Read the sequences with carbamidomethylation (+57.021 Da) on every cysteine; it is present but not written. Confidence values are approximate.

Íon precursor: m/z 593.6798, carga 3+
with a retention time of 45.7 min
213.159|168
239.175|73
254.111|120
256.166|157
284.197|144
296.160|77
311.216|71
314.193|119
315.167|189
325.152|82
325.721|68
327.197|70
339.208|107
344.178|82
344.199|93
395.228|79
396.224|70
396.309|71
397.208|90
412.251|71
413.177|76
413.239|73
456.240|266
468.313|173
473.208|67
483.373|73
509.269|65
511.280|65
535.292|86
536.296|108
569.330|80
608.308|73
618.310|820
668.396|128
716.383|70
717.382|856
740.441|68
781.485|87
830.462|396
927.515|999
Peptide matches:
  IVALAAEIAPLVGADVEK: 99%
Mods: none; Formula: C81H139N19O25; Error: -0.8 ppm; Intensity explained: 59%; Bond coverage: 9 of 17; Species: Caulobacter vibrioides; Order taken from the database: I1-V2, L4-A5, A6-E7, G13-K18
Fragment ions:
m/z 618.31: y6
m/z 717.38: y7
m/z 830.46: y8
m/z 927.52: y9
m/z 213.16: b2
m/z 284.20: b3
m/z 468.31: b5
m/z 668.40: b7
m/z 781.49: b8
m/z 256.17: int. ALA

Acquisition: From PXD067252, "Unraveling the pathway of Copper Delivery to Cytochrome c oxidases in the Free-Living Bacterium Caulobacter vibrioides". The biological material was derived from Caulobacter vibrioides NA1000. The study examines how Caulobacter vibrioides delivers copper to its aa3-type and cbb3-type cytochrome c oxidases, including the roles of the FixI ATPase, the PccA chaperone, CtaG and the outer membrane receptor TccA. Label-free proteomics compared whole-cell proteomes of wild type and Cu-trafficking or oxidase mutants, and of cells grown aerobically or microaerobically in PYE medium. Sample details: strain: NA1000; material: whole cells. Digestion of the proteins employed trypsin. Instrument | timsTOF Pro.